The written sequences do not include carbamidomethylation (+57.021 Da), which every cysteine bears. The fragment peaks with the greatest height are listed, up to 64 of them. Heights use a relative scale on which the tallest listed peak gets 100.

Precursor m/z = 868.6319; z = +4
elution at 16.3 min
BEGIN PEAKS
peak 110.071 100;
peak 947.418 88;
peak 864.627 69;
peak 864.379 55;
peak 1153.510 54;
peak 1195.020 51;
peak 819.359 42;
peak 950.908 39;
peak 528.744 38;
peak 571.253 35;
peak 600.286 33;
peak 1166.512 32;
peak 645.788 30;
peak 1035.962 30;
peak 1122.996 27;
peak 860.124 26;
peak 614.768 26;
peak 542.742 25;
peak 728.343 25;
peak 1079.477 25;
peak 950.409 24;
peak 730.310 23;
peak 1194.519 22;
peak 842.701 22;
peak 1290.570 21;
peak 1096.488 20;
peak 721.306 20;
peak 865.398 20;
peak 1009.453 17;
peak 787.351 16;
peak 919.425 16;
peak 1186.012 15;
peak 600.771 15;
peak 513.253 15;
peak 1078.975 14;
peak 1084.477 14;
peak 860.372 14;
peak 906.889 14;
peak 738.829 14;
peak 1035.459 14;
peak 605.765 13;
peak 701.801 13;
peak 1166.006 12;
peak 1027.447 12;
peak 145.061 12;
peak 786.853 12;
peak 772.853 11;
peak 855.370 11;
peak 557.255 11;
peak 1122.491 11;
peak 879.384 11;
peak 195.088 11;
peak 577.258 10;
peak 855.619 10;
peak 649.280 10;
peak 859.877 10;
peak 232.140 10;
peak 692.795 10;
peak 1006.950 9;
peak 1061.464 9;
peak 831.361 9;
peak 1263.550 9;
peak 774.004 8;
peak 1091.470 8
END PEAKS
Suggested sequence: SGQSSRSEQHGSSSGLSSSYGQHGSGSHQSSGHGR [near certain, 99%]
PTMs: none | Cleavages seen: 21 of 34 | Source protein: Hornerin (HRNR, Q86YZ3) | Location: 733-767 | Precursor neutral mass: 3470.498 Da | Residues whose order the peaks leave open: S1-G2, Q3-E8, S18-G21, G26-S27, S31-H33, G34-R35
Assignments: y2 +GR at 232.140, y5 +SGH at 513.253, y6 +S at 600.286, y7 +Q at 728.343, y8 +H at 865.398, y10 +GS at 1009.453, y11 +S at 1096.488, y12 +G at 1153.510, y12^2 at 577.258, y13 +H at 1290.570, y13^2 at 645.788, y18^2 at 906.889, y19^2 +S at 950.409, y20^2 +L at 1006.950, y21^2 +G at 1035.459, y22^2 +S at 1078.975, y23^2 +S at 1122.491, y24^2 +S at 1166.006, y25^2 +G at 1194.519, b2 +SG at 145.061, b8 at 819.359, b9 +Q at 947.418, b10 +H at 1084.477, b10^2 at 542.742, b11^2 +G at 571.253, b12^2 +S at 614.768, b14^2 +SS at 701.801, b15^2 +G at 730.310, b16^2 +L at 786.853, b21^2 at 1027.447, b22^2 +Q at 1091.470, y25-NH3^2 at 1186.012, b12-H2O^2 at 605.765, b13-H2O^2 at 649.280, b14-H2O^2 at 692.795, b15-H2O^2 at 721.306, a9 at 919.425, p-NH3^4 at 864.379, int(HG) at 195.088, imm. H at 110.071, b16^2+i at 787.351, p-NH3^4+i at 864.627, y19^2+i at 950.908, y21^2+i at 1035.962, y22^2+i at 1079.477, y23^2+i at 1122.996, y24^2+i at 1166.512, y25^2+i at 1195.020

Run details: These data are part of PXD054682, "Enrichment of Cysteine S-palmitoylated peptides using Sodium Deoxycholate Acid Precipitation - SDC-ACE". Species listed for the study: Acyrthosiphon pisum and Mus musculus. The sample: material: tissue membrane protein fraction (pooled TMT mix of six tissues); tmt channels: kidney, heart, brain, liver, brown adipose tissue, white adipose tissue (2 replicates each), tissue mixture; extract: SDC-ACE enriched de-palmitoylated peptides; method: TMTpro labelling, high pH RP fractionation, Orbitrap Exploris 480, HCD; fraction: high pH fraction 02. enzyme=trypsin. The technique used to fragment the peptides was HCD.